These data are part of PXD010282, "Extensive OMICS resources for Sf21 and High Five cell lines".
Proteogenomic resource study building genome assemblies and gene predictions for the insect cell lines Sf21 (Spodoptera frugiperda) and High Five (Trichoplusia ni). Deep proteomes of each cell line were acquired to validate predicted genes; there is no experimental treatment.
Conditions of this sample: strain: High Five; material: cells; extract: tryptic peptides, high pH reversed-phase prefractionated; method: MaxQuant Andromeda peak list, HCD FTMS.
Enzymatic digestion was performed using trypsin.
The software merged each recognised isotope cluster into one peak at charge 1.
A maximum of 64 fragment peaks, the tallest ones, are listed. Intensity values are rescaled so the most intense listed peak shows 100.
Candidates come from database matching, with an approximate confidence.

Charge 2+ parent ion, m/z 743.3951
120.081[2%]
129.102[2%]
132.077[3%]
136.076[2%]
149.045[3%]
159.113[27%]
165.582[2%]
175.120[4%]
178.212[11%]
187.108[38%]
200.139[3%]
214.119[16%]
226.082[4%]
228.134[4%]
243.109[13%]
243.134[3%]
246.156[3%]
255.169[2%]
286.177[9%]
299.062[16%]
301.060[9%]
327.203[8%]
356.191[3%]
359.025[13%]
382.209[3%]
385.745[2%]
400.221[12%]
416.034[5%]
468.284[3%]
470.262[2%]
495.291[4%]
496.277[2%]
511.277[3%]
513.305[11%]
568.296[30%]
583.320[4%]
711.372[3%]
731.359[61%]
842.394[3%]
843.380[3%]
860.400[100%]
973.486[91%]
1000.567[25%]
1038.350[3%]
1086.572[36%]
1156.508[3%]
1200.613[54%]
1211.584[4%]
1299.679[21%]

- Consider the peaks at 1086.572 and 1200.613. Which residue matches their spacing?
  Gap: 114.041 | Match: asparagine (N) | Residue mass: 114.043

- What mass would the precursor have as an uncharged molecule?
  First m/z − 1.00728, then × 2: 1484.776 Da.

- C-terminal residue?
  The residue is arginine (R).

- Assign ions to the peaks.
  y1 +R 175.120
y2 +A 246.156
y5 +GAH 511.277
y6 +G 568.296
y7 +Y 731.359
y8 +E 860.400
y9 +L 973.486
y10 +L 1086.572
y11 +N 1200.613
y12 +V 1299.679
b2 +SV 187.108
b3 +V 286.177
b4 +N 400.221
b5 +L 513.305
y8-H2O 842.394
y8-NH3 843.380
b4-H2O 382.209
b5-H2O 495.291
b5-NH3 496.277
a2 159.113
internal NL-CO 200.139
internal VN 214.119
internal NL 228.134
internal LE 243.134
internal VNL 327.203
internal NLLE 470.262
imm(Y) 136.076

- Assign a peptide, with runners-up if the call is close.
  SVVNLLEYGGAHAR
Certainty: firm

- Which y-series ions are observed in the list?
  y1, y2, y5, y6, y7, y8, y9, y10, y11 and y12.

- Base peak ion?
  m/z: 860.400 | Ion: y8 | Description: the last 8 residues (EYGGAHAR), charge 1+

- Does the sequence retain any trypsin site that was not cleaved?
  No missed sites.